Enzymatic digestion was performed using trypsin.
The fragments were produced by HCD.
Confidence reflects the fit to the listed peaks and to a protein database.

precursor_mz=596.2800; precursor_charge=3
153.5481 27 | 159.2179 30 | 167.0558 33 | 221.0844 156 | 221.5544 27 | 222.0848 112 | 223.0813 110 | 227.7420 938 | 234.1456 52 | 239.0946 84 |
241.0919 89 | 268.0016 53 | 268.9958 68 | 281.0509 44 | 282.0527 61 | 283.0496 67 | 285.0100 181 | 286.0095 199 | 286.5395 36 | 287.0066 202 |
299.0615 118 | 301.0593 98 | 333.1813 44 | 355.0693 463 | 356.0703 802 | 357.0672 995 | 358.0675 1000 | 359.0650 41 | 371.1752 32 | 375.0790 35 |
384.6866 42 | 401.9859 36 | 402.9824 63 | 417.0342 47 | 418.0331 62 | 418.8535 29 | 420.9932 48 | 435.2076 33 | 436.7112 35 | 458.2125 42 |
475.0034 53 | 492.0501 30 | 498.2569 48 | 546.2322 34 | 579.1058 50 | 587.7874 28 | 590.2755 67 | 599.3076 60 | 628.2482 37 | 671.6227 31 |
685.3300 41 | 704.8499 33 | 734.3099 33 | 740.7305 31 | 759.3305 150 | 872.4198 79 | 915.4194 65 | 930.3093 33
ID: KENAGGQTEIC[Carbamidomethyl]TTYSK - 90%
Modified residues: carbamidomethylation on C11
Calculated mass: 1785.8203 Da
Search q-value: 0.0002
Observed mass: 1785.818 Da
Residues whose order the peaks leave open: K1-Q7, T8-E9, T13-Y14, S15-K16
Peak labels:
m/z 234.1456: y2
m/z 384.6866: b8-H2O(2+)
m/z 436.7112: y7(2+)
m/z 458.2125: b9(2+)
m/z 498.2569: y4
m/z 590.2755: precursor-H2O(3+)
m/z 599.3076: y5
m/z 685.3300: b7
m/z 759.3305: y6
m/z 872.4198: y7
m/z 915.4194: b9